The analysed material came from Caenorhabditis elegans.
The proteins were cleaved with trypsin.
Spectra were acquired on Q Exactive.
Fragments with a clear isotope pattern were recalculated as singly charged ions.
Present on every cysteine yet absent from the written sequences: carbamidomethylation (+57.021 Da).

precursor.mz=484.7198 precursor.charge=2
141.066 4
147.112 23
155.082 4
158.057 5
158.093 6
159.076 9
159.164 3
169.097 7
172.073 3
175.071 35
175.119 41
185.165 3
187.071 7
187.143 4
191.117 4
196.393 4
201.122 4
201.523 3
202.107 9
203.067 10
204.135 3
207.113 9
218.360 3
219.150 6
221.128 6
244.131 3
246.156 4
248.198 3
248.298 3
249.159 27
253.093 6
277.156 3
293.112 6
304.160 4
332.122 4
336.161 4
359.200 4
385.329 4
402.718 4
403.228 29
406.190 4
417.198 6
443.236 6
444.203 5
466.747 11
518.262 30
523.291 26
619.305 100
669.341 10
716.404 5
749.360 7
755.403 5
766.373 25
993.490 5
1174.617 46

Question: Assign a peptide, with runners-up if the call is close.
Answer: DSFTDVER, 99%

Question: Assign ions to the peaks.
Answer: y1 at 175.119, y2 at 304.160, y3 at 403.228, y4 at 518.262, y5 at 619.305, y6 at 766.373, b2 at 203.067, y1-NH3 at 158.093, b3-H2O at 332.122, a2 at 175.071

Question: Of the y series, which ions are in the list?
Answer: y1, y2, y3, y4, y5 and y6.

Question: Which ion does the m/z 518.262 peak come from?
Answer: m/z 518.262 is y4: the last 4 residues (DVER), charge 1+.

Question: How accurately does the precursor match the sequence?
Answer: Referenced to the computed m/z of 484.7196, the error is +0.4 ppm.

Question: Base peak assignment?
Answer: m/z 619.305 is due to y5, that is, the last 5 residues (TDVER), charge 1+.